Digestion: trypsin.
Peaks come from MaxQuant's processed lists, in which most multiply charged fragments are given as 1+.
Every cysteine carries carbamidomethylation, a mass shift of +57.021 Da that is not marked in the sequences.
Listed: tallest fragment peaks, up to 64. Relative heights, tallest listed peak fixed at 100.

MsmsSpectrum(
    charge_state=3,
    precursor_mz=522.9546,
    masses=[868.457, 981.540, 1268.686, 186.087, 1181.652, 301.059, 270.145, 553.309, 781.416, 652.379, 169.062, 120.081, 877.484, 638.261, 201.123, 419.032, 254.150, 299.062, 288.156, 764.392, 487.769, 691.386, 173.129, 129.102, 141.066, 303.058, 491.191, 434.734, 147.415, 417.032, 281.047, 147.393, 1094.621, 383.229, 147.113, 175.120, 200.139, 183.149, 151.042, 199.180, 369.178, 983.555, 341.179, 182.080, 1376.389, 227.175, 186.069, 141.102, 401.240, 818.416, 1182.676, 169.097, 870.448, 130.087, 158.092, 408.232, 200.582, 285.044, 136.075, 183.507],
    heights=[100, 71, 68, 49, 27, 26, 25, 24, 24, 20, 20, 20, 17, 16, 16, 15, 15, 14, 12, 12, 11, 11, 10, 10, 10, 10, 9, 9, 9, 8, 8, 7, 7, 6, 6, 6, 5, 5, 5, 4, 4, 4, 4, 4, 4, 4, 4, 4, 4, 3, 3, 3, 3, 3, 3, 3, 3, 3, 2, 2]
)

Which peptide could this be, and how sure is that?
ANISSLLSEVSYKR, very high, 99%

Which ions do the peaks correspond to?
* 136.075 = Y immonium
* 158.092 = a2+
* 169.062 = b2-NH3+
* 173.129 = int IS-CO
* 175.120 = y1+
* 186.087 = b2+
* 199.180 = int LL-CO
* 201.123 = int IS
* 227.175 = int LL
* 270.145 = int ISS-H2O
* 288.156 = int ISS
* 369.178 = b4-NH3+
* 401.240 = int ISSL
* 434.734 = y7++
* 553.309 = y4+
* 652.379 = y5+
* 691.386 = y12++
* 764.392 = y6-NH3+
* 781.416 = y6+
* 868.457 = y7+
* 981.540 = y8+
* 1094.621 = y9+
* 1181.652 = y10+
* 1268.686 = y11+

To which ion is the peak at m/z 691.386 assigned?
Ion: y12++. m/z: 691.386. Corresponds to the last 12 residues (ISSLLSEVSYKR), charge 2+.

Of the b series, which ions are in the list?
b2.

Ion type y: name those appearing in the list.
y1, y4, y5, y6, y7, y8, y9, y10, y11 and y12.

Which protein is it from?
E3 ubiquitin-protein ligase TRIM33 (LOC113500246, A0A7E5W7Z8, Trichoplusia ni), residues 298 to 311.